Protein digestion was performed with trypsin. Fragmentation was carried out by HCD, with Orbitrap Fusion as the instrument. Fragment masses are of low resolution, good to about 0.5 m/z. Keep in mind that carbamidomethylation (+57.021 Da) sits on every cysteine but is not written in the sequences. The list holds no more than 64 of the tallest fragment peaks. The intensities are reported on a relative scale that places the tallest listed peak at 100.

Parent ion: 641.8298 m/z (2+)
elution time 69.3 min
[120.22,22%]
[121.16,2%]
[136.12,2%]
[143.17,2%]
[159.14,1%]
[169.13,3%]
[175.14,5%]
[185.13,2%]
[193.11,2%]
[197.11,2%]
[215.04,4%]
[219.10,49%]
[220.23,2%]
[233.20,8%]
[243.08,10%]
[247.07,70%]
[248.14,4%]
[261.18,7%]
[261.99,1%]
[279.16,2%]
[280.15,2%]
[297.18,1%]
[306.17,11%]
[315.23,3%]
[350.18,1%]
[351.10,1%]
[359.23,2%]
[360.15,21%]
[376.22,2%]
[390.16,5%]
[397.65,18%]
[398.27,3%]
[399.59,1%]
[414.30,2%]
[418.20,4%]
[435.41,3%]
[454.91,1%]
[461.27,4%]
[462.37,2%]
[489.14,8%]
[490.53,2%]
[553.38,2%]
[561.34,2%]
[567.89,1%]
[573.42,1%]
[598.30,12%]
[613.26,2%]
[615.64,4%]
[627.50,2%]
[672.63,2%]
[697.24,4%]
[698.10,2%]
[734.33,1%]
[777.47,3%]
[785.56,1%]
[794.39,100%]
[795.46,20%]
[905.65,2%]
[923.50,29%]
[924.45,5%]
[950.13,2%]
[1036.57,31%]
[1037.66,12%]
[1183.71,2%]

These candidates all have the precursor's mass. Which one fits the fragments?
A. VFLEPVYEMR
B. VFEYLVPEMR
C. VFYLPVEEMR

A
Ion matches (b and y): 14 for A, 7 for B and 6 for C.

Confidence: confident, 99%
Ion assignments: 120.22 is F immonium | 136.12 is Y immonium | 175.14 is y1 | 219.10 is a2 | 247.07 is b2 | 306.17 is y2 | 360.15 is b3 | 397.65 is y6 2+ | 418.20 is y3-NH3 | 435.41 is y3 | 461.27 is a4 | 489.14 is b4 | 598.30 is y4 | 697.24 is y5 | 698.10 is y5 iso1 | 777.47 is y6-NH3 | 794.39 is y6 | 795.46 is y6 iso1 | 923.50 is y7 | 924.45 is y7 iso1 | 1036.57 is y8 | 1037.66 is y8 iso1 | 1183.71 is y9